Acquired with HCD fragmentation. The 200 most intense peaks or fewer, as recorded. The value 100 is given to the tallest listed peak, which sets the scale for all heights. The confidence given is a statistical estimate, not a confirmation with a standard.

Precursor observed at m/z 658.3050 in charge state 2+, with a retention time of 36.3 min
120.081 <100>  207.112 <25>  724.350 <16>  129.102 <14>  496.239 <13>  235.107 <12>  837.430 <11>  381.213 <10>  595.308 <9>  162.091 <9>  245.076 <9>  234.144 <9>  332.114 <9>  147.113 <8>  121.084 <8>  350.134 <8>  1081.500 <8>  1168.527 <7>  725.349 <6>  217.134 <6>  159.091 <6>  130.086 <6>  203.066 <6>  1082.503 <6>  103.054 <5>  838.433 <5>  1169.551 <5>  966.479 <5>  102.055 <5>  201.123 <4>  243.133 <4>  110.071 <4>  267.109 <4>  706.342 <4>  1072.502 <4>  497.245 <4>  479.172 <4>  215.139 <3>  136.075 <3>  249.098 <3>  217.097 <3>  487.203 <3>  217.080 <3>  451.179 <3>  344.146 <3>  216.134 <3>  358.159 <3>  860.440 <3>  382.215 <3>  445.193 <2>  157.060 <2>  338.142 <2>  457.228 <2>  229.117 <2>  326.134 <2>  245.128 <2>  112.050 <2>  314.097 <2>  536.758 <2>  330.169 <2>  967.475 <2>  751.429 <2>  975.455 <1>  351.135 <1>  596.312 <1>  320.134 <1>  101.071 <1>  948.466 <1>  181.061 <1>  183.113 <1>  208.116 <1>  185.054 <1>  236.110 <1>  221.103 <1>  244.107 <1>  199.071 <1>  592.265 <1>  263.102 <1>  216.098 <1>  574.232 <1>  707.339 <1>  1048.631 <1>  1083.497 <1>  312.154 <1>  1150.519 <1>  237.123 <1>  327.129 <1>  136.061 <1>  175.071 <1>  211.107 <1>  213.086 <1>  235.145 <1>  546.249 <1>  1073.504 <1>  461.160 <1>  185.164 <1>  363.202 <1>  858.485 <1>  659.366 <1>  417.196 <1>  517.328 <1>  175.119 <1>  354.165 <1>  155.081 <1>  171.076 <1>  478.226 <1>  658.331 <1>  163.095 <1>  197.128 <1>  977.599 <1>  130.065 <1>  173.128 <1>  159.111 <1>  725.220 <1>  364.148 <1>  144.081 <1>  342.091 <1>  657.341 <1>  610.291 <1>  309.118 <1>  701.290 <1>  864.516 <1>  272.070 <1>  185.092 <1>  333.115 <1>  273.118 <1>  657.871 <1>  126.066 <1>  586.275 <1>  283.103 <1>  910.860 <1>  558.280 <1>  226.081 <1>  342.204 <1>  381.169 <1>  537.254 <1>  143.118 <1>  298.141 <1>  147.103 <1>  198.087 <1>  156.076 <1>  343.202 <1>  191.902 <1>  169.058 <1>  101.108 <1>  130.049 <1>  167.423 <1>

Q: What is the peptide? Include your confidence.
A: FSDEIEVDFSK, 99%

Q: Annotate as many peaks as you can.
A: Imm-F 120.081 | a2 207.112 | y6 724.350 | y1-H2O 129.102 | y4 496.239 | b2 235.107 | y7 837.430 | y3 381.213 | y5 595.308 | int. DE 245.076 | y2 234.144 | y1 147.113 | Imm-F 13C 121.084 | b3 350.134 | y9 1081.500 | y10 1168.527 | y6 13C 725.349 | y1-NH3 130.086 | int. SD 203.066 | y9 13C 1082.503 | y7 13C 838.433 | y8 966.479 | Imm-E 102.055 | int. EV-CO 201.123 | int. EI 243.133 | y6-H2O 706.342 | y4 13C 497.245 | b4 479.172 | int. EI-CO 215.139 | b2-H2O 217.097 | int. DEIE 487.203 | int. DE-CO 217.080 | a4 451.179 | int. EVD 344.146 | y2-H2O 216.134 | int. DEI 358.159 | y3 13C 382.215 | int. SDEI 445.193 | int. IEVD 457.228 | int. EV 229.117 | int. EVD-H2O 326.134 | y8 13C 967.475 | b3 13C 351.135 | y5 13C 596.312 | y8-H2O 948.466 | a2 13C 208.116 | int. SD-H2O 185.054 | b2 13C 236.110 | b5 592.265 | int. DF 263.102 | y9 13C2 1083.497 | y10-H2O 1150.519 | int. SD-CO 175.071 | int. EV-H2O 211.107 | y2 13C 235.145 | y3-H2O 363.202 | y6-NH3 2+ 354.165 | y4-H2O 478.226 | int. IEV 342.204 | Imm-K 101.108

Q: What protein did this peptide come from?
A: Choline-phosphate cytidylyltransferase A (PCYT1A, P49585), residues 47 to 57.

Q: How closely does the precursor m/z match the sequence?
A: Calculation gives m/z 658.3063, hence an error of -1.9 ppm.

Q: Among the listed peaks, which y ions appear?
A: y1, y2, y3, y4, y5, y6, y7, y8, y9 and y10.

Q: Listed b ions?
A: b2, b3, b4 and b5.